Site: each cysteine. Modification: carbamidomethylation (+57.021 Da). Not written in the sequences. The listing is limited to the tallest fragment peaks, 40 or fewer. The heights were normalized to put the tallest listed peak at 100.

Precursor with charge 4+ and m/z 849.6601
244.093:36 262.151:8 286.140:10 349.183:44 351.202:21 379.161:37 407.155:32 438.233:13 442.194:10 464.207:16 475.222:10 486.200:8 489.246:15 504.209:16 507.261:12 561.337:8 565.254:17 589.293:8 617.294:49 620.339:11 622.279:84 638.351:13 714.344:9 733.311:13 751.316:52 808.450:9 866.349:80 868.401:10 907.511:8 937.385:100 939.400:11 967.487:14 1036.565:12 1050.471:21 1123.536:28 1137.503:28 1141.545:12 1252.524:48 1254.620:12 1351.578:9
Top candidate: N[Deamidated]GAYPLPPGVSSILGVEFSGTVDSLADEGTDSSR
Match confidence: very high
Runners-up: none found
Formula: C146H227N37O56
Monoisotopic mass: 3394.6052 Da
Precursor mass error: +1.8 ppm
Explained intensity: 87%
Bond coverage: 20 of 33
Protein match: Enoyl reductase (ER) domain-containing protein (VDGE_08652, A0A444S214)
Protein positions: 54-87
Precursor neutral mass: 3394.611 Da
Identified fragments: 937.385 [y9]; 622.279 [y6]; 866.349 [y8]; 751.316 [y7]; 617.294 [b6]; 1252.524 [y12]; 349.183 [y3]; 379.161 [a4]; 244.093 [b3]; 407.155 [b4]; 1137.503 [y11]; 1123.536 [b12-H2O]; 351.202 [int(PPGV)]; 1050.471 [y10]; 565.254 [y5]; 504.209 [b5]; 464.207 [y4]; 967.487 [b10]; 733.311 [y7-H2O]; 438.233 [int(PPGVS)]; 1141.545 [b12]; 1254.620 [b13]; 286.140 [int(GVE)]; 1351.578 [y13]; 714.344 [b7]; 561.337 [int(PLPPGV)]; 262.151 [y2]; 589.293 [a6]; 486.200 [b5-H2O]

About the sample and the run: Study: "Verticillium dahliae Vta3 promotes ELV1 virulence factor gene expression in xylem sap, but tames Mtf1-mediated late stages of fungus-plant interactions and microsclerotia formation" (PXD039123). Source organism: Verticillium dahliae JR2. Conditions of this sample: strain: JR2; material: mycelium; medium: potato dextrose medium; time: 5 days growth; extract: GFP-Trap pull-down eluate. Digestion enzyme: trypsin. For these measurements the instrument was Q Exactive HF. Fragments with a clear isotope pattern were recalculated as singly charged ions.